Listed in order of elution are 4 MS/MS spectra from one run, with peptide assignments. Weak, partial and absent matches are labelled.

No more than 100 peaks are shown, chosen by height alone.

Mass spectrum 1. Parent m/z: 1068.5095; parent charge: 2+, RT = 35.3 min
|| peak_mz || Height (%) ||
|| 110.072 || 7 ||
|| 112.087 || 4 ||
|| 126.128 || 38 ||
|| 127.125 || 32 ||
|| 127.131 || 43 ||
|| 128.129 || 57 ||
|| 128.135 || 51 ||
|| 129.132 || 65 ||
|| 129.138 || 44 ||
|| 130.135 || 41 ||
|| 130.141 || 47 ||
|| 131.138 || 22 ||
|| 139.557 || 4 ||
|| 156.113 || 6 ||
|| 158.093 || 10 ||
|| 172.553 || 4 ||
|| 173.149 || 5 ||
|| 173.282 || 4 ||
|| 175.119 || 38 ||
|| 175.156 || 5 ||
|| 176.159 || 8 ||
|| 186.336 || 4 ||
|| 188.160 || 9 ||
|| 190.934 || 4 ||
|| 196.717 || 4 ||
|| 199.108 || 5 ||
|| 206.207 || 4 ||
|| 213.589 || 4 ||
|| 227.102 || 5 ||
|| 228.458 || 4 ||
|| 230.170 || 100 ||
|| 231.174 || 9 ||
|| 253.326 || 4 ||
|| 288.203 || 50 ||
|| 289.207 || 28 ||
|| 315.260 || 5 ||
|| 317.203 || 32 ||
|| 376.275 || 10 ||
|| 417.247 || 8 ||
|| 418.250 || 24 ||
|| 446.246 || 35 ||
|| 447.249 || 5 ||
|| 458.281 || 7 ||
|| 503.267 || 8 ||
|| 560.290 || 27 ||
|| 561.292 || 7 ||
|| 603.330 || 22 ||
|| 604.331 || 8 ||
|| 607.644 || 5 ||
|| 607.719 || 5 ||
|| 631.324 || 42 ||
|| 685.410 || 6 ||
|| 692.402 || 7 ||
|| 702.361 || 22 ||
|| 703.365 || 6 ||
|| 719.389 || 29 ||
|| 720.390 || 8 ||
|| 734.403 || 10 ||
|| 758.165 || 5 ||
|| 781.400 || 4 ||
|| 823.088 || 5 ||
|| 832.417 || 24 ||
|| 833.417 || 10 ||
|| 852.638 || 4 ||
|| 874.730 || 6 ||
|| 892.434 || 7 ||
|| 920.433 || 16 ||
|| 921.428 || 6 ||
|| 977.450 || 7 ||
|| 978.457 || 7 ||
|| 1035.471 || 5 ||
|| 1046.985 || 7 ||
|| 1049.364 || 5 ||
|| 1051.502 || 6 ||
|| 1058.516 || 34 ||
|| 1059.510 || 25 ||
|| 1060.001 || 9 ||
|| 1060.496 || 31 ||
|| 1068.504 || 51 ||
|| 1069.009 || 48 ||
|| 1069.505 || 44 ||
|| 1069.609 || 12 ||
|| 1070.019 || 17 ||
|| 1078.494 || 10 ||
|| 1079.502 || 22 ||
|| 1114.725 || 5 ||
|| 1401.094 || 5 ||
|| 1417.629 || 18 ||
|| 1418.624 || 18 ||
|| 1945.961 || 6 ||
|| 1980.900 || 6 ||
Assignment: [+229.1629]-SEGGAAW[+31.9898]GTPEASQEELR
Est. probability: 0.90
Other possibilities: n/a
Peaks accounted for:
- 230.170: cleaved tag
- 129.132: tag reporter
- 128.129: tag reporter
- 1068.504: precursor 2+
- 128.135: tag reporter
- 288.203: y2
- 1069.009: precursor 2+ isotope
- 130.141: tag reporter
- 1069.505: precursor 2+ 2nd isotope
- 129.138: tag reporter
- 127.131: tag reporter
- 631.324: b5
- 130.135: tag reporter
- 126.128: tag reporter
- 175.119: y1
- 446.246: b2
- 1058.516: y9
- 317.203: b1
- 127.125: tag reporter
- 1060.496: b9-H2O
- 560.290: b4
- 1059.510: y9 isotope
- 832.417: y7
- 418.250: a2
- 131.138: tag reporter
- 603.330: a5
- 702.361: b6
- 1417.629: y12-NH3
- 1418.624: y12-NH3 isotope
- 920.433: b7
- 158.093: y1-NH3
- 1078.494: b9
- 833.417: y7 isotope
- 231.174: cleaved tag isotope
- 503.267: b3
- 604.331: a5 isotope
- 417.247: y3
- 978.457: b8 isotope
- 561.292: b4 isotope
- 977.450: b8
- 892.434: a7
- 703.365: b6 isotope
- 199.108: int. TP
- 227.102: int. PE
- 447.249: b2 isotope
- 112.087: imm(R-NH3)

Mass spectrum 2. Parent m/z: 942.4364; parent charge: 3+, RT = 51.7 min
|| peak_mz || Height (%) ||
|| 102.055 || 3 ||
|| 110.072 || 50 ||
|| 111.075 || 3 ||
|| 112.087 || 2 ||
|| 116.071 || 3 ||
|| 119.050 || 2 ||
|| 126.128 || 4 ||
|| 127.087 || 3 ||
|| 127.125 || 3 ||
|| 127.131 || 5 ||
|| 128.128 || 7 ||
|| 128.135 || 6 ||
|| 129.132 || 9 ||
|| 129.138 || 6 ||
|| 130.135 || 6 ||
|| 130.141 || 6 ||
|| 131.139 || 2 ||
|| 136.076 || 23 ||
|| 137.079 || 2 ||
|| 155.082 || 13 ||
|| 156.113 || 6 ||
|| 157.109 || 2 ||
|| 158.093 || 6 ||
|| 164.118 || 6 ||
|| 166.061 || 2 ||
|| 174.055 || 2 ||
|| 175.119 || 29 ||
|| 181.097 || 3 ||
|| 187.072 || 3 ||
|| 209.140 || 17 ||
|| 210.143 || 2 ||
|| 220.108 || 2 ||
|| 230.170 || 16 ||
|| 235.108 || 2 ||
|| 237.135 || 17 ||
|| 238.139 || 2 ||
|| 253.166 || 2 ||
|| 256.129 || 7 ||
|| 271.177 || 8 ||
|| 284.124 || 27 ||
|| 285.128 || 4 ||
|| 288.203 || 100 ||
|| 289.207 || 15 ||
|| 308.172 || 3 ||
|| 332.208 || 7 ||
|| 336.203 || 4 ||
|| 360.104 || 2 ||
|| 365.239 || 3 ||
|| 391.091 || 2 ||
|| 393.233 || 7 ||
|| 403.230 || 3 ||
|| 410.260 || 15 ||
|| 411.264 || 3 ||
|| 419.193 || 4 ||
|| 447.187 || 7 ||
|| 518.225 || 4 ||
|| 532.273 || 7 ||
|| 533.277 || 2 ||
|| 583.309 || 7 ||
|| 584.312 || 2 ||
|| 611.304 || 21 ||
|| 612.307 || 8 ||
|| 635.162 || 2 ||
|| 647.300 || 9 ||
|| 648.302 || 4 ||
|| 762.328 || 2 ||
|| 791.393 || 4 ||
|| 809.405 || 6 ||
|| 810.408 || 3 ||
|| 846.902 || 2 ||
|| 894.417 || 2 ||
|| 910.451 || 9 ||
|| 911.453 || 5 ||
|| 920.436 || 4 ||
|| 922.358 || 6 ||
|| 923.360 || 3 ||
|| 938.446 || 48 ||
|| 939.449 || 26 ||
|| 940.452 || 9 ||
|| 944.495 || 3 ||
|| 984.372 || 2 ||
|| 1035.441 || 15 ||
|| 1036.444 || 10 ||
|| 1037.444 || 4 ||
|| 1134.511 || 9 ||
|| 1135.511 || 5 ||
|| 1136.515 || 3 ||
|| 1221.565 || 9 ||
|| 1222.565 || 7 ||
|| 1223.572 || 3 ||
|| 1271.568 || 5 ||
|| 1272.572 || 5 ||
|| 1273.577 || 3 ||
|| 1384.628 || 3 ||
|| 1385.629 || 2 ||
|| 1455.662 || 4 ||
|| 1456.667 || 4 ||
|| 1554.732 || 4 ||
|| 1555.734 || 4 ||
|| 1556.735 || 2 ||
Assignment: [+229.1629]-YW[+31.9898]PTEPGEYAVHVIC[+57.0215]DDEDIR
Est. probability: 0.90
Other possibilities: n/a
Peaks accounted for:
- 288.203: y2
- 110.072: imm(H)
- 938.446: b5
- 175.119: y1
- 284.124: int. EPG
- 939.449: b5 isotope
- 136.076: imm(Y)
- 611.304: b2
- 209.140: int. VH-CO
- 237.135: int. VH
- 230.170: cleaved tag
- 1035.441: y8
- 289.207: y2 isotope
- 155.082: int. PG
- 1036.444: y8 isotope
- 647.300: y5
- 1134.511: y9
- 1221.565: b8
- 940.452: b5 2nd isotope
- 129.132: tag reporter
- 910.451: a5
- 612.307: b2 isotope
- 271.177: y2-NH3
- 447.187: int. PGEY
- 1222.565: b8 isotope
- 583.309: a2
- 393.233: b1
- 532.273: y4
- 128.128: tag reporter
- 129.138: tag reporter
- 130.135: tag reporter
- 922.358: y7
- 130.141: tag reporter
- 128.135: tag reporter
- 158.093: y1-NH3
- 809.405: b4
- 1271.568: y10
- 1135.511: y9 isotope
- 1272.572: y10 isotope
- 127.131: tag reporter
- 911.453: a5 isotope
- 285.128: int. EPG isotope
- 1455.662: b10
- 1456.667: b10 isotope
- 1037.444: y8 2nd isotope
- 791.393: b4-H2O
- 1554.732: b11
- 920.436: b5-H2O
- 1555.734: b11 isotope
- 518.225: y8 2+
- 648.302: y5 isotope
- 336.203: int. VHV
- 126.128: tag reporter
- 127.125: tag reporter
- 187.072: int. GE
- 403.230: y3
- 365.239: a1
- 1136.515: y9 2nd isotope
- 308.172: int. AVH
- 111.075: imm(H) isotope
- 127.087: int. PG-CO
- 1273.577: y10 2nd isotope
- 923.360: y7 isotope
- 810.408: b4 isotope
- 1223.572: b8 2nd isotope
- 1384.628: b9
- 102.055: imm(E)
- 112.087: imm(R-NH3)
- 238.139: int. VH isotope
- 762.328: y6
- 533.277: y4 isotope
- 131.139: tag reporter
- 137.079: imm(Y) isotope
- 391.091: int. C[+57.0215]DD
- 1556.735: b11 2nd isotope
- 584.312: a2 isotope
- 157.109: y1-H2O
- 235.108: int. YA
- 1385.629: b9 isotope
- 210.143: int. VH-CO isotope
- 360.104: int. DDE

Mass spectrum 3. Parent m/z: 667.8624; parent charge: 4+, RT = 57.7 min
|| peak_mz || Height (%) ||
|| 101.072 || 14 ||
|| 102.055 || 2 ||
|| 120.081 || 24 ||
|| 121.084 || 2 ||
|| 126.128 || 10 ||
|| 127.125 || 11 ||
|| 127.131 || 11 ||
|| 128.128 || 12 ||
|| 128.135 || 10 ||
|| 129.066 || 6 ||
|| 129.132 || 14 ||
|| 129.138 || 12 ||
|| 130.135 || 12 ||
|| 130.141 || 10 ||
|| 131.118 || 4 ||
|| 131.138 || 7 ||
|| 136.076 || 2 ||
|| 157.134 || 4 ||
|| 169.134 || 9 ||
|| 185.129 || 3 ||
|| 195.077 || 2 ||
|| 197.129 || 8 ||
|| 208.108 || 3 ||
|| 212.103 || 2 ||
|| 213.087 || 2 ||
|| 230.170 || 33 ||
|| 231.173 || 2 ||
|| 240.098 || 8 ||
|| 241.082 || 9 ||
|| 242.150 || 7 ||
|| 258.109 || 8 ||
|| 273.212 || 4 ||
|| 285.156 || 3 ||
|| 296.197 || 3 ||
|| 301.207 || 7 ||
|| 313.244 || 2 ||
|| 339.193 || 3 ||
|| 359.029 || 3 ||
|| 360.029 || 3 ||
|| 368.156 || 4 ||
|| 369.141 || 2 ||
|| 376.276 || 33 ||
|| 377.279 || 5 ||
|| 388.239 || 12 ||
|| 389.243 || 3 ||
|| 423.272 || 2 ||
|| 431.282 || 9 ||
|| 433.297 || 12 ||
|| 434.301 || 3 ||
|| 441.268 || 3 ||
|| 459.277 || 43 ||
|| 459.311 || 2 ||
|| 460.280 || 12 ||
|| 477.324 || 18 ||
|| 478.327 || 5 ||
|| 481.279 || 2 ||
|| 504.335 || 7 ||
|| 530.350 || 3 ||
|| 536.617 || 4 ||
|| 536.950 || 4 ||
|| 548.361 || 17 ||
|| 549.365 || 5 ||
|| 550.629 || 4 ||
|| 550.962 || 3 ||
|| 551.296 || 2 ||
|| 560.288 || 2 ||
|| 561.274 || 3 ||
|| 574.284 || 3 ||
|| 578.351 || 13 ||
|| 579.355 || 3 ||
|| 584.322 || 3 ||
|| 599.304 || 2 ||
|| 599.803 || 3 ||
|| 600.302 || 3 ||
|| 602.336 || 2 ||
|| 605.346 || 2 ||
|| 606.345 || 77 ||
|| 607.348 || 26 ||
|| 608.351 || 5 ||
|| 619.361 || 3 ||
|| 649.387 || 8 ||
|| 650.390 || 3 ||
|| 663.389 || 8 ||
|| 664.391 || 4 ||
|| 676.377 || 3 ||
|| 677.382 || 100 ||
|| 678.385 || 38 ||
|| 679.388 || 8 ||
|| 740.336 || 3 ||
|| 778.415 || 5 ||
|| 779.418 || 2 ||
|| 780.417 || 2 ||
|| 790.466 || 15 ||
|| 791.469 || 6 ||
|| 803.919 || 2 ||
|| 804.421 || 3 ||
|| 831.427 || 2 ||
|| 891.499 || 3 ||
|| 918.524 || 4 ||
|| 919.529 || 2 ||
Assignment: not identified

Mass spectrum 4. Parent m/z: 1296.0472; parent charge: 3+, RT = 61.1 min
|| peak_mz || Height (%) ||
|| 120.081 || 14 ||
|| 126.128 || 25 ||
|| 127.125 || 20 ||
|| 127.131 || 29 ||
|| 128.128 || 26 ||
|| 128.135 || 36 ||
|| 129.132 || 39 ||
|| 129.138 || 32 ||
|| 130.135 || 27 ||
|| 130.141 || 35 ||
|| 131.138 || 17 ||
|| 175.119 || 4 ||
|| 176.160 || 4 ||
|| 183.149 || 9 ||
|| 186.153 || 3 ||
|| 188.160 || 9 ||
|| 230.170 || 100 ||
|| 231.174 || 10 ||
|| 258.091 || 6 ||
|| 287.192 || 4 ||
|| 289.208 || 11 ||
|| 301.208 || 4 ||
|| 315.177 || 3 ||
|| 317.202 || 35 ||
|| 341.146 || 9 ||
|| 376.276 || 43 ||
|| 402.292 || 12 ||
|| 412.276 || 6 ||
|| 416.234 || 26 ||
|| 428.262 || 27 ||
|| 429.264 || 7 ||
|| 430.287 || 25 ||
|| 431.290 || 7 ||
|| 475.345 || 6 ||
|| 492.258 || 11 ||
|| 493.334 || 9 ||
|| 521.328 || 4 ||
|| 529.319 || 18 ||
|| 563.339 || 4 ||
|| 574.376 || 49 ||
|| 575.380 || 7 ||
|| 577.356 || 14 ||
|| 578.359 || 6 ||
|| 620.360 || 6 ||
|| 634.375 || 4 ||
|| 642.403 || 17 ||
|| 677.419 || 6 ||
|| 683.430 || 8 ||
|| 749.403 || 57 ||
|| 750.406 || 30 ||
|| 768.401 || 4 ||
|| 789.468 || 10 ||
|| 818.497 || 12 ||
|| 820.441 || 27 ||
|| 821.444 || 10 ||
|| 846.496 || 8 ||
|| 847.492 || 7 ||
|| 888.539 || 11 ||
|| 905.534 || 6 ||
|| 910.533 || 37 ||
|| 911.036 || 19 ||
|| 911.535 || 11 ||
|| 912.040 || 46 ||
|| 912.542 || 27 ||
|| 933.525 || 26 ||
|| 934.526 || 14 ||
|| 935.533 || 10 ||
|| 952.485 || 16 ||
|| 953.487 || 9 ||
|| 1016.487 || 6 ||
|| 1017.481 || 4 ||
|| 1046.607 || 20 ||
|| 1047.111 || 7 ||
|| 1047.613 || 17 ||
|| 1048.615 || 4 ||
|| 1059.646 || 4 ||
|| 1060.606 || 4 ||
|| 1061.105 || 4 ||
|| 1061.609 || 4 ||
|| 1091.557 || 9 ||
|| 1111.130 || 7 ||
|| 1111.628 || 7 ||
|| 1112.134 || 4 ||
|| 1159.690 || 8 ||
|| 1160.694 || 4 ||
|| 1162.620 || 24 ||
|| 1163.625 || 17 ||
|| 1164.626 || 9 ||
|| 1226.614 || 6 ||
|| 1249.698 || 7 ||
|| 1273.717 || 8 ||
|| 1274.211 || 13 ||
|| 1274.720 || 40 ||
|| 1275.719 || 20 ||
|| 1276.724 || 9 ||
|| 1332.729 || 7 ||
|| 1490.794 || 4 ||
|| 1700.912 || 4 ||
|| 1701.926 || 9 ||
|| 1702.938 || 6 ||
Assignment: [+229.1629]-SIFGDALLIDPLDK[+229.1629]YPLSAGIPLPSPQDLM[+15.9949]GR picked at isotope +2
Est. probability: 0.98
Other possibilities: n/a
Peaks accounted for:
- 230.170: cleaved tag
- 749.403: b5
- 1274.720: b10
- 129.132: tag reporter
- 128.135: tag reporter
- 317.202: b1
- 130.141: tag reporter
- 129.138: tag reporter
- 750.406: b5 isotope
- 127.131: tag reporter
- 428.262: y4-CH4SO
- 820.441: b6
- 130.135: tag reporter
- 128.128: tag reporter
- 933.525: b7
- 430.287: b2
- 126.128: tag reporter
- 1162.620: y11-CH4SO
- 1046.607: b8
- 127.125: tag reporter
- 1275.719: b10 isotope
- 131.138: tag reporter
- 1163.625: y11-CH4SO isotope
- 1047.613: b8 isotope
- 952.485: y9-CH4SO
- 120.081: imm(F)
- 934.526: b7 isotope
- 577.356: b3
- 402.292: a2
- 492.258: y4
- 289.208: a1
- 231.174: cleaved tag isotope
- 821.444: b6 isotope
- 935.533: b7 2nd isotope
- 341.146: int. PQD
- 953.487: y9-CH4SO isotope
- 1276.724: b10 2nd isotope
- 1164.626: y11-CH4SO 2nd isotope
- 846.496: int. PLDK[+229.1629]Y
- 1159.690: b9
- 683.430: int. PLDK[+229.1629]
- 847.492: int. PLDK[+229.1629]Y isotope
- 431.290: b2 isotope
- 1332.729: y13-CH4SO
- 429.264: y4-CH4SO isotope
- 578.359: b3 isotope
- 905.534: a7
- 1226.614: y11
- 412.276: b2-H2O
- 1016.487: y9
- 1160.694: b9 isotope
- 1048.615: b8 2nd isotope
- 1490.794: y15-CH4SO
- 175.119: y1
- 768.401: y7-CH4SO
- 634.375: b4
- 1061.105: b15 2+ isotope
- 1061.609: b15 2+ 2nd isotope
- 1060.606: b15 2+
- 315.177: y3-CH4SO

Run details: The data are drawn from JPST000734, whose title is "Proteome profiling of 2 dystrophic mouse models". Sample species: Mus musculus. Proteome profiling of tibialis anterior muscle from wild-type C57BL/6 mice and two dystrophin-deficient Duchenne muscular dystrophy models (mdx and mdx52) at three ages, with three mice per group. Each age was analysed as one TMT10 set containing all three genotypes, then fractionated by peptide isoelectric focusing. Sample details: strain: C57BL/6 background; material: tibialis anterior muscle; health: mixed: healthy and Duchenne muscular dystrophy models; multiplexed genotypes: wild type, mdx, mdx52 (3 mice each); fraction: IEF fraction 21. The digest was prepared with trypsin. The spectra come from Q Exactive, and fragmentation was by HCD.